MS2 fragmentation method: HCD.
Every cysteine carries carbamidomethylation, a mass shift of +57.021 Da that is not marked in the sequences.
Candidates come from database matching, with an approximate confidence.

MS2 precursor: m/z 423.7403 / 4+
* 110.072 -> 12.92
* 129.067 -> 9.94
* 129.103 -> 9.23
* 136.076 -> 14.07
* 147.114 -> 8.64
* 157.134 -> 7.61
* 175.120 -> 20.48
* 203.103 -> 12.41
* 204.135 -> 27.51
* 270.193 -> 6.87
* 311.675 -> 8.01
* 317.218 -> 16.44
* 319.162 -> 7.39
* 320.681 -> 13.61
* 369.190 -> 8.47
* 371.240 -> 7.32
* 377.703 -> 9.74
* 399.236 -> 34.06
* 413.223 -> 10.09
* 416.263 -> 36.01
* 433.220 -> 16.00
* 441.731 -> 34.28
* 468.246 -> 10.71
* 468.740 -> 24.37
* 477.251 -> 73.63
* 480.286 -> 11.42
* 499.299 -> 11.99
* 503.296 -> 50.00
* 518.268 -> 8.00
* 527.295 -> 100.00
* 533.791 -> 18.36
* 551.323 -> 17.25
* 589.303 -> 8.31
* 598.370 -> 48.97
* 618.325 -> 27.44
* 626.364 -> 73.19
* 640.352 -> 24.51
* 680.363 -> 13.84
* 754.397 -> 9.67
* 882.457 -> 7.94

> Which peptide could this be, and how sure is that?
RLEQVIAGANHSGAIR
Match probability: 0.99

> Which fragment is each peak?
imm H = 110.072 | internal AG = 129.067 | y1 = 175.120 | b2 = 270.193 | y6-H2O++ = 311.675 | y6++ = 320.681 | y7-NH3++ = 369.190 | a3 = 371.240 | y7++ = 377.703 | b3 = 399.236 | y8++ = 413.223 | y4 = 416.263 | y9-NH3++ = 433.220 | y9++ = 441.731 | y10-H2O++ = 468.246 | y10-NH3++ = 468.740 | y10++ = 477.251 | a4 = 499.299 | y5 = 503.296 | b4 = 527.295 | y11++ = 533.791 | a5 = 598.370 | b5 = 626.364 | y6 = 640.352 | y7 = 754.397 | y9 = 882.457